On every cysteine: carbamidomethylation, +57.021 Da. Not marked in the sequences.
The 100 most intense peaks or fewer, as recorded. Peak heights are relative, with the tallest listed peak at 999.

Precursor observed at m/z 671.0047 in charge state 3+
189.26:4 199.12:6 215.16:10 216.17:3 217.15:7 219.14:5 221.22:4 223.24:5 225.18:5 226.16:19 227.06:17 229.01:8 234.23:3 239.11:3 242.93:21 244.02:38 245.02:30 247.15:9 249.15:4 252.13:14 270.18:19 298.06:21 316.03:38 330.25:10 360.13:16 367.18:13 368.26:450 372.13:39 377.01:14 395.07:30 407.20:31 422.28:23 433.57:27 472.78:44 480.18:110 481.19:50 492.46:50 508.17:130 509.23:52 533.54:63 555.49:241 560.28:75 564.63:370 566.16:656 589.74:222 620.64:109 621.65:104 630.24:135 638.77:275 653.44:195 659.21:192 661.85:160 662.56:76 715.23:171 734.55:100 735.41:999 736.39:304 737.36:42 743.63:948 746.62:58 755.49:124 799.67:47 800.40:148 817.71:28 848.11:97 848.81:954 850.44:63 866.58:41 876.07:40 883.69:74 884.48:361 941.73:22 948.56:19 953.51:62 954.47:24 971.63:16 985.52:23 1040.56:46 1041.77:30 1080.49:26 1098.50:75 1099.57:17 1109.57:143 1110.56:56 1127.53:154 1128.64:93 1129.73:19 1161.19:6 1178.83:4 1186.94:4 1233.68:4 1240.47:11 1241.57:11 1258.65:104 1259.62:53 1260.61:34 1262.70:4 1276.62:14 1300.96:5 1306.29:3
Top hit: EDAPIGPHLQSMPSEQIR(+6), probability 99%
PTMs: a heavy SILAC label on R18 | Chemical formula: C79[13C]6H137N25O29S | Calculated monoisotopic mass: 2009.9936 Da | Precursor mass error: -0.7 ppm | Backbone bonds with an ion: 8 of 17 | Neutral mass: 2009.992 Da | Order not shown by the fragments: D2-A3, P4-I5, P7-Q10, P13-E15, Q16-R18
Peak identities:
298.06 b3-H2O
316.03 b3
368.26 y6²⁺
395.07 b4-H2O
422.28 y3
508.17 b5-H2O
509.23 b5-H2O 13C
564.63 b11-H2O²⁺ or b11-NH3²⁺
566.16 y15³⁺
589.74 y16³⁺ or y10-NH3²⁺
630.24 b12-H2O²⁺ or b12-NH3²⁺
638.77 b12²⁺
715.23 y12²⁺
734.55 y13-H2O²⁺
735.41 y6
736.39 y6 13C
743.63 y13²⁺
800.40 y14²⁺ or b8-NH3
848.81 y15²⁺
850.44 b16-H2O²⁺
866.58 y7
941.73 y17²⁺
953.51 y8
954.47 y8 13C
1040.56 b10-H2O
1127.53 b11-H2O
1128.64 b11-H2O 13C
1258.65 b12-H2O

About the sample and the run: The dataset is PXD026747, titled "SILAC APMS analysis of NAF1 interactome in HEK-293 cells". Material from Homo sapiens was analysed. Sample details: strain: Flp-In T-REx 293; material: cells; time: 3 h induction. enzyme=trypsin. Note that the instrument was LTQ Orbitrap Elite. MS2 resolution: low (0.5 m/z tolerance).